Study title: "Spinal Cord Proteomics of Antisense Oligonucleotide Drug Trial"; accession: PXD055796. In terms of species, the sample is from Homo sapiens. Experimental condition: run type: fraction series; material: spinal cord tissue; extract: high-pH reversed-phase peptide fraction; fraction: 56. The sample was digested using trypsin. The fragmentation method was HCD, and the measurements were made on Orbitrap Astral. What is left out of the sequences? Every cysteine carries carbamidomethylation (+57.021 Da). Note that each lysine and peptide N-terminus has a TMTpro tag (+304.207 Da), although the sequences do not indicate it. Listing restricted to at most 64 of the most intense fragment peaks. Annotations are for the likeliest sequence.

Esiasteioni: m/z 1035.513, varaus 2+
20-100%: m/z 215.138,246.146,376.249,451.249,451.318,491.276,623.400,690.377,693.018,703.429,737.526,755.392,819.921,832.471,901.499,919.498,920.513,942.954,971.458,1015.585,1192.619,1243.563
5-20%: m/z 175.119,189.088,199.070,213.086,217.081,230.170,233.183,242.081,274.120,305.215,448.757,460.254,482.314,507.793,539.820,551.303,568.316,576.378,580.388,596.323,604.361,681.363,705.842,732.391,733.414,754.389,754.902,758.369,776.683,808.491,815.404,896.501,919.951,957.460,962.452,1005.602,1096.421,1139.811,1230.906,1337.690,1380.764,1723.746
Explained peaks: y2 215.138, b1 376.249, b2 491.276, b3 604.361, b4 703.429, b5 832.471, b6 919.498, b8 1192.619, b6-H2O 901.499, whole tag 305.215
Proposed peptide: ADLVESLCSESTATSPV - 99%
Molecular formula: C80[13C]7H145N19[15N]2O34S; Bonds covered: 8 of 16; Protein match: Tumor necrosis factor receptor superfamily member 16 (NGFR, P08138); Protein positions: 411-427; Species: Homo sapiens